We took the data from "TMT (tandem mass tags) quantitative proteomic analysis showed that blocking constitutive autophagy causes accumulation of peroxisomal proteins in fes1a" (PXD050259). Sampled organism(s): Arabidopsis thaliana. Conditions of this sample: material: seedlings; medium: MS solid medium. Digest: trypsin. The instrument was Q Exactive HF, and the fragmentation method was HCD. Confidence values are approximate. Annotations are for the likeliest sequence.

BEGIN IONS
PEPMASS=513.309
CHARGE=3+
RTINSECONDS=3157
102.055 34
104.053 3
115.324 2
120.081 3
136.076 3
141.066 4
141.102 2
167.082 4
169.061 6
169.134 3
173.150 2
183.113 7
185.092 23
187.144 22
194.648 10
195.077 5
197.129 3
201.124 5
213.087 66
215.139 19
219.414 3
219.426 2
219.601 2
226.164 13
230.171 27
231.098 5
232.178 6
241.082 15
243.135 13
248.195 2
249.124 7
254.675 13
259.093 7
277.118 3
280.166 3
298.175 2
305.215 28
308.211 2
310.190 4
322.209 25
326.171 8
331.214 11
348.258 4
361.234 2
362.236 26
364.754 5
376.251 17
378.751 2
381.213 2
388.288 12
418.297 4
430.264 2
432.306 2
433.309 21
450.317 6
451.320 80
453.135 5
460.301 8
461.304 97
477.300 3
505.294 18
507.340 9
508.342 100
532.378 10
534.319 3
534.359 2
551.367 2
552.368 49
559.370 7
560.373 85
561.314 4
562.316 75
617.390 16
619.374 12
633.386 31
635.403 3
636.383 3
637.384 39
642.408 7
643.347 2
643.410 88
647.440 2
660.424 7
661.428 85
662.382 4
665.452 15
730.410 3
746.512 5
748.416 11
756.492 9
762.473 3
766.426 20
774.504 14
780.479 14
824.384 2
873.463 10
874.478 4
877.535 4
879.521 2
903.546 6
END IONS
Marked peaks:
451.320 → y1
226.164 → y1(2+)
552.368 → y2
665.452 → y3
780.479 → y4
877.535 → y5
376.251 → b1
505.294 → b2
562.316 → b3
873.463 → b6
433.309 → y1-H2O
534.359 → y2-H2O
647.440 → y3-H2O
762.473 → y4-H2O
430.264 → y5-H2O(2+)
348.258 → a1
477.300 → a2
534.319 → a3
326.171 → PDL internal
102.055 → imm. E
305.215 → tag ion
Best hit: (+304.21)-AEGVPDLTK(+304.21)
Estimated probability: 99%
Modifications: a TMTpro tag on the N-terminus and a TMTpro tag on K9
Matched intensity: 27%
Neutral mass: 1536.905 Da
Residues the ladder does not order: none
Apparently also in the isolation window: (+304.21)-GVVTLEEGK(+304.21) (3+), giving b2 461.304, y2 508.342, b3 560.373, y3 637.384, y4 766.426, b5 774.504, b6 903.546